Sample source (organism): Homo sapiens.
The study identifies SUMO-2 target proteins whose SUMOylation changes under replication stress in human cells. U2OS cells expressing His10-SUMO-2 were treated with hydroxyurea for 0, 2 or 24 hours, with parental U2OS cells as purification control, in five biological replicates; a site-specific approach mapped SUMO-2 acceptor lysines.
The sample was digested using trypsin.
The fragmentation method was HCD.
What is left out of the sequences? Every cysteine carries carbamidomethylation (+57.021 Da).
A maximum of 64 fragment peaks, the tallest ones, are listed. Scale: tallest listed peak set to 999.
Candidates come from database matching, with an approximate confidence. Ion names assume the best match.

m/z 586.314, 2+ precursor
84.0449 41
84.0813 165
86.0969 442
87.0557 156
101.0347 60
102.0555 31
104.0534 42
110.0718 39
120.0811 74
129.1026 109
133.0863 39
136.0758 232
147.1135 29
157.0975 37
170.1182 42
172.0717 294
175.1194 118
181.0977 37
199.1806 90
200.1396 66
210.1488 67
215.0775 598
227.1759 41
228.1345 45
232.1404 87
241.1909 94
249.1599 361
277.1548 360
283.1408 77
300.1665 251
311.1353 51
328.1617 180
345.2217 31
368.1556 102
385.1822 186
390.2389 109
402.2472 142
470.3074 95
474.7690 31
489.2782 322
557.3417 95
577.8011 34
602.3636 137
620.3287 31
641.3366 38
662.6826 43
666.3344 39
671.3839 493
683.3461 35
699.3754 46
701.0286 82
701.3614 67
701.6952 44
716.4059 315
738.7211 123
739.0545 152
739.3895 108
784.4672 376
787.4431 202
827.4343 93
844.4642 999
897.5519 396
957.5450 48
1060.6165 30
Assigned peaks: 175.1194 is y1 +R, 232.1404 is y2 +G, 345.2217 is y3 +L, 402.2472 is y4 +G, 489.2782 is y5 +S, 602.3636 is y6 +L, 716.4059 is y7 +N, 787.4431 is y8 +A, 844.4642 is y9 +G, 957.5450 is y10 +L, 101.0347 is b1 +(carb)-G, 215.0775 is b2 +N, 328.1617 is b3 +L, 385.1822 is b4 +G, 683.3461 is b7 +ANL, 699.3754 is y7-NH3, 827.4343 is y9-NH3, 311.1353 is b3-NH3, 368.1556 is b4-NH3, 300.1665 is a3, 577.8011 is precursor-NH3++, 200.1396 is NL-CO internal, 228.1345 is NL internal, 86.0969 is Imm-L/I, 87.0557 is Imm-N
Ranking: {"(carb)-GNLGANLSGLGR": "firm, 99%"}
Mods: carbamylation on the N-terminus
Intensity explained: 50%
Cleavages seen: 11 of 11
Protein's organism: Homo sapiens
Neutral mass: 1170.613 Da